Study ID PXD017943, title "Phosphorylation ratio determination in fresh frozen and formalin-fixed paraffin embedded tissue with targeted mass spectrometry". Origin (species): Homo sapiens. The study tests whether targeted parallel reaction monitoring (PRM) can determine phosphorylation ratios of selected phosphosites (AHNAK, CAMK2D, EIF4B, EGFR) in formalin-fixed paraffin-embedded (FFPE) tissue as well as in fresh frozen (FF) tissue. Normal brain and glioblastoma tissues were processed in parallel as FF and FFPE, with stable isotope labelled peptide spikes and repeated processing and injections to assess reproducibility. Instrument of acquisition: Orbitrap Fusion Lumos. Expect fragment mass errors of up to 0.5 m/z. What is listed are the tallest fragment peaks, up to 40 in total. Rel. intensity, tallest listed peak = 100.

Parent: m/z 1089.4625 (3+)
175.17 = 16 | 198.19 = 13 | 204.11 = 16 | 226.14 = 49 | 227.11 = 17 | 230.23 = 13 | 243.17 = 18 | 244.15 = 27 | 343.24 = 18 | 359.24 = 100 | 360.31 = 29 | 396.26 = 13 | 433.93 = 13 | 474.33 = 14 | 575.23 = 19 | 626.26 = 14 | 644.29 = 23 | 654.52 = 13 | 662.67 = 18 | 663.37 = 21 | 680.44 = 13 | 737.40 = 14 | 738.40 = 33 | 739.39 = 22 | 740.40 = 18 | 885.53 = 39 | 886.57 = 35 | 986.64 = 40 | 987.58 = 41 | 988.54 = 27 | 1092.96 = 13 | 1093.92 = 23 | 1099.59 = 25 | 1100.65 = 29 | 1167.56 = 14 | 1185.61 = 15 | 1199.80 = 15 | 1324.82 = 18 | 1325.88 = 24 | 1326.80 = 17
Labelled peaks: -
Proposed peptides: not identified